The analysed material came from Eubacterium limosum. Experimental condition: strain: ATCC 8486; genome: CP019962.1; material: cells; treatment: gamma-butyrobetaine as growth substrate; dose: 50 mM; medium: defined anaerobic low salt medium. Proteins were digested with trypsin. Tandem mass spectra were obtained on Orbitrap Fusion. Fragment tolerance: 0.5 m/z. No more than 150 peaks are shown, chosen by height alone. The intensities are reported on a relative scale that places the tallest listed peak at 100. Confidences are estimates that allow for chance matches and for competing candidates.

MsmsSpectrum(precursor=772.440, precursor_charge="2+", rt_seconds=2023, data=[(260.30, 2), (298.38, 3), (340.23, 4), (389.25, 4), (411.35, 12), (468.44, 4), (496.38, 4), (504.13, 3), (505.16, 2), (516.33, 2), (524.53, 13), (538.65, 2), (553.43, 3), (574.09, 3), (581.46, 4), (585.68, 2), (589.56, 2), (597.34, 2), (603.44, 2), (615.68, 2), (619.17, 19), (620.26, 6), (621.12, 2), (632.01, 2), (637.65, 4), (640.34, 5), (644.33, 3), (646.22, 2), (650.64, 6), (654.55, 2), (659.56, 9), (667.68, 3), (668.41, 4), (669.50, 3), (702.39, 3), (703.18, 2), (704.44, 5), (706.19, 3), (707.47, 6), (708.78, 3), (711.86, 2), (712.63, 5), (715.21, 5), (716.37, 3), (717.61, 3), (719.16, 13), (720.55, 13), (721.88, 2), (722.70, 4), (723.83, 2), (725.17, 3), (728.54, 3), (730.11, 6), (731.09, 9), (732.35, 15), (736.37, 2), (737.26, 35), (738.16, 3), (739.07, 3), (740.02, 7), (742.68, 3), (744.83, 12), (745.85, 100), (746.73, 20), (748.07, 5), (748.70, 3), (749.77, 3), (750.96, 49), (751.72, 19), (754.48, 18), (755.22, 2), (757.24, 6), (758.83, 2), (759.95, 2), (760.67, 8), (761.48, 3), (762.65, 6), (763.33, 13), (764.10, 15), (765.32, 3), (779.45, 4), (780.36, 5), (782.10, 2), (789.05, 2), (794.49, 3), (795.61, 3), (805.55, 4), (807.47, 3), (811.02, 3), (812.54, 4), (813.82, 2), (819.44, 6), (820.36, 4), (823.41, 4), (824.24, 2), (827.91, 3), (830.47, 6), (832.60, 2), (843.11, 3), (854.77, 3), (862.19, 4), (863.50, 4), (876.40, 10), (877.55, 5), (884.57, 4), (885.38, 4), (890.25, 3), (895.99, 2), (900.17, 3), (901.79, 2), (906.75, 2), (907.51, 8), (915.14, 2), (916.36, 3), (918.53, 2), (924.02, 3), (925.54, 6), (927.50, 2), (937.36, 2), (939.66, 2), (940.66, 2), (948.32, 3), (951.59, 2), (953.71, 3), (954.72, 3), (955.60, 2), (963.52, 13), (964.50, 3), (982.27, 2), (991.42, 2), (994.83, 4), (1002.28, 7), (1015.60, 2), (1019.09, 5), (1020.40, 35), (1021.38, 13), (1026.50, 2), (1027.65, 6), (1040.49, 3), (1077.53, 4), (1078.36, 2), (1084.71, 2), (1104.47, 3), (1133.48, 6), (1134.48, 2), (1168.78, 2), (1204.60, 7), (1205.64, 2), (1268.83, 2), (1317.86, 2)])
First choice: LIIAIGSGSLN[Deamidated]DLTR (confidence 99%)
Modifications: deamidation on N11
Matched intensity: 27%
Bonds covered: 12 of 14
Ions assigned: 389.25 is y3+ | 619.17 is y5+ | 732.35 is y6+ | 819.44 is y7+ | 876.40 is y8+ | 963.52 is y9+ | 1020.40 is y10+ | 1133.48 is y11+ | 1204.60 is y12+ | 659.56 is y13++ | 340.23 is b3+ | 411.35 is b4+ | 524.53 is b5+ | 581.46 is b6+ | 668.41 is b7+ | 812.54 is b9+ | 925.54 is b10+ | 1040.49 is b11+ | 1268.83 is b13+ | 794.49 is b9-H2O+ | 907.51 is b10-H2O+ | 496.38 is a5+ | 553.43 is a6+ | 763.33 is precursor-H2O++ | 620.26 is y5+ 13C | 820.36 is y7+ 13C | 877.55 is y8+ 13C | 964.50 is y9+ 13C | 1021.38 is y10+ 13C | 1134.48 is y11+ 13C | 1205.64 is y12+ 13C